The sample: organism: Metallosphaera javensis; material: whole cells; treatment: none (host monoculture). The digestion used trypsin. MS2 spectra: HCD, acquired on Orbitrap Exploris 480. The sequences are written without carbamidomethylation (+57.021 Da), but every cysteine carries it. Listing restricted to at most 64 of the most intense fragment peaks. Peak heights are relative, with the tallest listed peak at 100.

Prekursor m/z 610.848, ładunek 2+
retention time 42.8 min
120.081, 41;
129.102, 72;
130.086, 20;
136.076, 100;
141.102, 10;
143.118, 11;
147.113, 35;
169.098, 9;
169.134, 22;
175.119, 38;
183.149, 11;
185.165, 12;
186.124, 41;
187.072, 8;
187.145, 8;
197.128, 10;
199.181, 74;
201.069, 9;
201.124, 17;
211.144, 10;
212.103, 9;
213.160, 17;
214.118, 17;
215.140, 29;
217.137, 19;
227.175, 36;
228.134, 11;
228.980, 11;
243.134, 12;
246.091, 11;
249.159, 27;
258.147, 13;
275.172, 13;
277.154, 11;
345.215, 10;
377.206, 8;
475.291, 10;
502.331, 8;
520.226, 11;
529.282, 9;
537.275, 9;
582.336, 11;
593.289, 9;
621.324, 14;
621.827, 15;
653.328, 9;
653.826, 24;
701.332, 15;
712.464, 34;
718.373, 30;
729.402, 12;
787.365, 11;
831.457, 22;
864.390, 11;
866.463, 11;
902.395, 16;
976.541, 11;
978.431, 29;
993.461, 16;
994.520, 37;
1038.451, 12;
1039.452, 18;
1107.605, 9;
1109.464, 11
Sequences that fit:
* LLYLNETVQK | 99%
PTMs: none | Theoretical neutral mass: 1219.6812 Da | Intensity explained: 38% | Bond coverage: 7 of 9 | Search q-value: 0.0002 | Neutral mass: 1219.681 Da | Stretches of unproven order: N5-E6, T7-V8
Assignments: 136.08 (imm Y), 199.18 (a2), 129.10 (y1-H2O), 994.52 (y8), 227.18 (b2), 147.11 (y1), 718.37 (y6), 831.46 (y7), 130.09 (y1-NH3), 275.17 (y2), 258.15 (y2-NH3), 475.29 (y4), 1107.61 (y9)